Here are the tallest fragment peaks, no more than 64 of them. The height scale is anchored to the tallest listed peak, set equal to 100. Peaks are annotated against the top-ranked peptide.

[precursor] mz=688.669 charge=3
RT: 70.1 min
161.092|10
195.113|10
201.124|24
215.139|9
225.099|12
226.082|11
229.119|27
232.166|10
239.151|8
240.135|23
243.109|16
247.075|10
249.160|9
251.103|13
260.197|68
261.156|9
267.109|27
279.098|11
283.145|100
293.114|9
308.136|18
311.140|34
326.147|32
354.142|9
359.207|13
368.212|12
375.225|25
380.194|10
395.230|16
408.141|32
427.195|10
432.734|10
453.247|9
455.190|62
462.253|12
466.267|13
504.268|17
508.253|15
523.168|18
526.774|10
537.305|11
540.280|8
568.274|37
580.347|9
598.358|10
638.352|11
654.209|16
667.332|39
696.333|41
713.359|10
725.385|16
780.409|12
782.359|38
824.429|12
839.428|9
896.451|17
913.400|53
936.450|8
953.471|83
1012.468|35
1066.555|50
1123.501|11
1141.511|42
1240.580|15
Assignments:
y2 260.197
y3 375.225
y4 504.268
y5 667.332
y6 782.359
y7 913.400
y8 1012.468
y9 1141.511
y10 1240.580
b3 326.147
b4 455.190
b5 568.274
b6 696.333
b7 824.429
b8^2 462.253
b9^2 526.774
y9-18 1123.501
b3-18 308.136
b8-18^2 453.247
a2 161.092
a4 427.195
a5 540.280
internal VE-28 201.124
internal SH 225.099
internal VE 229.119
internal MD 247.075
internal DY-28 251.103
internal HE 267.109
internal DY 279.098
internal YE 293.114
internal SHE 354.142
internal HEI 380.194
internal DYE 408.141
internal HEIQ 508.253
internal DYED 523.168
Possible peptides: {"TSHEIQKVEVMDYEDLK": "99%"}
Modified residues: none; Calculated mass: 2062.9881 Da; Intensity explained: 59%; Precursor neutral mass: 2062.985 Da; Residues whose order the peaks leave open: T1-H3, L16-K17

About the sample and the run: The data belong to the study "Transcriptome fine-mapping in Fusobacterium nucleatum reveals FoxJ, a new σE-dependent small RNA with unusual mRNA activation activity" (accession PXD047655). In terms of species, the sample is from Fusobacterium nucleatum subsp. nucleatum ATCC 23726. Sample details: strain: ATCC 23726; material: cells; genome: NZ_CP028109.1. The enzyme used for digestion was trypsin. Run on Orbitrap Fusion, fragmented with HCD.